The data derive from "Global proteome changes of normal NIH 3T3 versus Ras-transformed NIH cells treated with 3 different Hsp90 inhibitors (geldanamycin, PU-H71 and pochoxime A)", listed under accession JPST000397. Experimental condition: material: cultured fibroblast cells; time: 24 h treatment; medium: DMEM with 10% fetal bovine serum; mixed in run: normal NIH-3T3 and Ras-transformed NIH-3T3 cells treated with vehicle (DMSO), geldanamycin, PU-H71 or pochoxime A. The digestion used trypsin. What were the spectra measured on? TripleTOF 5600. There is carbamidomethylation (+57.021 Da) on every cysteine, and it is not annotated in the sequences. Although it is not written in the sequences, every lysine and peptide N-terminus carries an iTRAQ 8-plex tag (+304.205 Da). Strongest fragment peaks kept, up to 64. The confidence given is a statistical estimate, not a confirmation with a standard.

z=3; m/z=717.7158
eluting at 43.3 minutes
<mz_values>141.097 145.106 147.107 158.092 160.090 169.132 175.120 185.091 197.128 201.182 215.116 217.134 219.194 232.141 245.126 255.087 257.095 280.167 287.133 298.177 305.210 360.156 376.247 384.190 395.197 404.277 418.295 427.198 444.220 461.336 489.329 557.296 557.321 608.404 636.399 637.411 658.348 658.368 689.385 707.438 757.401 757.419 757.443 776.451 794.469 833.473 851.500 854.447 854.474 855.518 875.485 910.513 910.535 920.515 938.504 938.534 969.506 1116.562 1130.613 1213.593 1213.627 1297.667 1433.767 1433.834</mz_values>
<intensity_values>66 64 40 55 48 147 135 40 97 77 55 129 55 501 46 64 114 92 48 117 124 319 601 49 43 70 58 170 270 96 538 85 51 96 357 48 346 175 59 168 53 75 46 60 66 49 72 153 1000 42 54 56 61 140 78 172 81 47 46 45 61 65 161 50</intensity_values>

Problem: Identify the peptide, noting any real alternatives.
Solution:
1. AIFASGSPFDPVTLPDGR, confident

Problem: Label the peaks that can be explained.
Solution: 175.120 [y1] | 232.141 [y2] | 444.220 [y4] | 557.296 [y5] | 658.348 [y6] | 757.419 [y7] | 854.474 [y8] | 969.506 [y9] | 1116.562 [y10] | 1213.627 [y11] | 376.247 [b1] | 489.329 [b2] | 636.399 [b3] | 707.438 [b4] | 794.469 [b5] | 851.500 [b6] | 938.534 [b7] | 1297.667 [b10] | 158.092 [y1-NH3] | 215.116 [y2-NH3] | 427.198 [y4-NH3] | 776.451 [b5-H2O] | 833.473 [b6-H2O] | 920.515 [b7-H2O] | 461.336 [a2] | 608.404 [a3] | 169.132 [internal-PV-CO] | 185.091 [internal-SP] | 197.128 [internal-PV] | 217.134 [internal-PF-CO] | 245.126 [internal-PF] | 280.167 [internal-PVT-H2O] | 298.177 [internal-PVT] | 360.156 [internal-PFD] | 305.210 [tag ion]

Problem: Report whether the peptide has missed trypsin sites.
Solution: None present.

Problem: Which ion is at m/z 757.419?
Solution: Ion: y7. m/z: 757.419. Corresponds to the last 7 residues (VTLPDGR), charge 1+.

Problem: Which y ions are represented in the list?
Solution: y1, y2, y4, y5, y6, y7, y8, y9, y10 and y11.

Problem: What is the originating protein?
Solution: NADP-dependent malic enzyme (Me1, P06801), residues 428 to 445.